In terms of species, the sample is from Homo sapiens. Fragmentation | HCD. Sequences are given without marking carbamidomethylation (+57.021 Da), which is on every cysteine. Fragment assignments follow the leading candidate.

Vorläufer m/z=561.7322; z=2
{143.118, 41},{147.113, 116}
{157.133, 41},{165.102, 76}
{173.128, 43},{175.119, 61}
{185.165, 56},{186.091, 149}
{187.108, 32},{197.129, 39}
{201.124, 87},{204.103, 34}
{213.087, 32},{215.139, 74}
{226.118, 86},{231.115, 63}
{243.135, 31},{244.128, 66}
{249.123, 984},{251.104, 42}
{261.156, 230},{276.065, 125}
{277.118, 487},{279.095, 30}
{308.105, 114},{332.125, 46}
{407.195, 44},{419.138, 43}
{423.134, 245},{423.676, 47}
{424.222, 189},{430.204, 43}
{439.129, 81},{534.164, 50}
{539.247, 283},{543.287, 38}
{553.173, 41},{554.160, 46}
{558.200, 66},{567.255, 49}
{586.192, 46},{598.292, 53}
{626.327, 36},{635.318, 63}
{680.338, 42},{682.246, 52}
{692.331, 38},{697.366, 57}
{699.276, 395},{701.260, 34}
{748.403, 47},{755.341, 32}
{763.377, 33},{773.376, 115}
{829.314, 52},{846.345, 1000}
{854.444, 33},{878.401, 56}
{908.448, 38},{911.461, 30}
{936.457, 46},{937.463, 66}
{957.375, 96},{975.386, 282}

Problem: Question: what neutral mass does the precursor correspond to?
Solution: The m/z less the proton mass (1.00728), all multiplied by 2, is 1121.450 Da.

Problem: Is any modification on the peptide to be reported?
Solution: Nope.

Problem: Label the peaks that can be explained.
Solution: 147.11 y1, 244.13 y2-NH3, 249.12 a2, 251.10 int DY-CO, 261.16 y2, 276.07 int CD, 277.12 b2, 279.10 int DY, 308.11 int FC, 407.20 y3-NH3, 423.13 int FCD, 423.68 y6(2+), 424.22 y3, 439.13 int CDY, 539.25 y4, 553.17 int CDYN, 586.19 int FCDY, 682.25 y5-NH3, 699.28 y5, 829.31 y6-NH3, 846.35 y6, 957.38 y7-H2O, 975.39 y7

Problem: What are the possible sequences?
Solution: FEFCDYNK (prob. 99%)

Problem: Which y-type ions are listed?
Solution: y1, y2, y3, y4, y5, y6 and y7.

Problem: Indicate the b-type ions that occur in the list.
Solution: b2.

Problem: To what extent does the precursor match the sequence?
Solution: Calculation gives m/z 561.7317, hence an error of +0.9 ppm.